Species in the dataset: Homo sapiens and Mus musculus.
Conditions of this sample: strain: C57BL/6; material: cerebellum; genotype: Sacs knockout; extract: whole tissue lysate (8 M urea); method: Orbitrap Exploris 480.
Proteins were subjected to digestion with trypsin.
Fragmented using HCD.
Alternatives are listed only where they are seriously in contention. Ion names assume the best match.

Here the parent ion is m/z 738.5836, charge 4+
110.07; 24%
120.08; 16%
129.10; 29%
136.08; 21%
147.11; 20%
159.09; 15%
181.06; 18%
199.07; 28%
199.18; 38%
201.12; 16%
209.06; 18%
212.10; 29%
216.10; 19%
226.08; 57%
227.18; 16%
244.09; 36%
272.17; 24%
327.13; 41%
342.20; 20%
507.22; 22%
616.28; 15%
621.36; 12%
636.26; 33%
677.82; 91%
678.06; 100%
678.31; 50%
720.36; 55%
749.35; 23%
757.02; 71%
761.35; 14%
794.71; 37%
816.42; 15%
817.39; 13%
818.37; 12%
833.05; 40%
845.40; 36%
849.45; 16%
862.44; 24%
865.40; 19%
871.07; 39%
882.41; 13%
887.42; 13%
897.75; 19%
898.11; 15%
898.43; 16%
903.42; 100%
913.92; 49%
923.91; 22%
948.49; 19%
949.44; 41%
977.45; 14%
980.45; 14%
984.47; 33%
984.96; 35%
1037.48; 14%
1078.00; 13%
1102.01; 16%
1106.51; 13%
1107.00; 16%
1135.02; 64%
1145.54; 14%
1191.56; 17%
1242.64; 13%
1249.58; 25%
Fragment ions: 147.11: y1, 507.22: y4, 636.26: y5, 749.35: y6, 862.44: y7, 977.45: y8, 1145.54: y10, 845.40: y15²⁺, 913.92: y16²⁺, 949.44: y17²⁺, 984.96: y18²⁺, 1078.00: y19²⁺, 1106.51: y20²⁺, 1135.02: y21²⁺, 757.02: y21³⁺, 1191.56: y22²⁺, 794.71: y22³⁺, 833.05: y23³⁺, 871.07: y24³⁺, 903.42: y25³⁺, 677.82: y25⁴⁺, 244.09: b2, 129.10: y1-H2O, 226.08: b2-H2O, 216.10: a2, 199.18: int LL-CO, 212.10: int NP, 227.18: int LL, 327.13: int PND, 342.20: int DLL, 110.07: immonium H, 159.09: immonium W, 678.06: y25⁴⁺ iso1, 678.31: y25⁴⁺ iso2
Sequence: ENPNDLGGWAAHGDRESPADLLEMNDK, 99%
Calculated monoisotopic mass: 2950.3152 Da | Bond coverage: 18 of 26 | Source protein: Reticulon-3 (Rtn3, Q9ES97) | Protein positions: 254-280 | Organism: Mus musculus | Order not fixed by the main ion series: E1-N2, G13-S17, P18-A19, M24-D26